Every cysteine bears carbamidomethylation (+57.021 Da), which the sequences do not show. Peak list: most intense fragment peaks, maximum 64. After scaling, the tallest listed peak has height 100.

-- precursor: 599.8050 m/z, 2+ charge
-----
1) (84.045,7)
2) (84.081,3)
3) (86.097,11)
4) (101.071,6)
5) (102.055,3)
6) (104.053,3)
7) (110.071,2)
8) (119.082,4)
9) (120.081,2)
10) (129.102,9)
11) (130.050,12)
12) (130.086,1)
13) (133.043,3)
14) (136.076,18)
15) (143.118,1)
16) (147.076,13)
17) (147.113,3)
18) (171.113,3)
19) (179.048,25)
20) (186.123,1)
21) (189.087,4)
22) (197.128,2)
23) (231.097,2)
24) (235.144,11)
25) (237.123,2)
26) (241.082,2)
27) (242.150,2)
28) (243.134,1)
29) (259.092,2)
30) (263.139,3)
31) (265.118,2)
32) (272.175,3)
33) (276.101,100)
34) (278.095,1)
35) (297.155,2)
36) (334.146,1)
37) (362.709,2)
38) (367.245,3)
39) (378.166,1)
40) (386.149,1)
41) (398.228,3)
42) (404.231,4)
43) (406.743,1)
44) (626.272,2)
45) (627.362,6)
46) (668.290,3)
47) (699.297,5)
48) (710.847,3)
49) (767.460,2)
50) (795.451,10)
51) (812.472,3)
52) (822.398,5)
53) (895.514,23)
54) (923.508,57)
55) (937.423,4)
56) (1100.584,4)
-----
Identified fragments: 179.048 -> y1 +C | 276.101 -> y2 +P | 367.245 -> b3 +LPR | 627.362 -> b5 +PY | 362.709 -> b6^2+ +P | 795.451 -> b7 +A | 398.228 -> b7^2+ | 923.508 -> b8 +Q | 386.149 -> y3-H2O | 767.460 -> a7 | 895.514 -> a8 | 297.155 -> internal PAQ | 84.045 -> Imm-Q-NH3 | 86.097 -> Imm-L/I | 101.071 -> Imm-Q | 133.043 -> Imm-C(cam) | 136.076 -> Imm-Y
Plausible peptides: {"LPRPYPAQPC": "very high"}
Modifications: only the fixed ones
Elemental formula: C54H83N15O14S
Calculated mass: 1197.5965 Da
Mass error: -0.8 ppm
From protein: Uncharacterized protein (NEMVEDRAFT_v1g210724, A7SDT8)
Location: 31-40
Species: Nematostella vectensis
Precursor neutral mass: 1197.595 Da
Order not shown by the fragments: L1-R3, P4-Y5

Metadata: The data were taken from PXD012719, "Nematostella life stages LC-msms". The sample was prepared from Nematostella vectensis. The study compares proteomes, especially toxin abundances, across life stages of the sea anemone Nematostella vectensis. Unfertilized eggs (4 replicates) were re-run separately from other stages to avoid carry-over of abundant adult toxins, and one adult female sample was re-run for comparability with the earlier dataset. The protein sample was treated with trypsin for digestion. Acquisition was done on Q Exactive. Note that fragments of known charge are reported as if singly charged.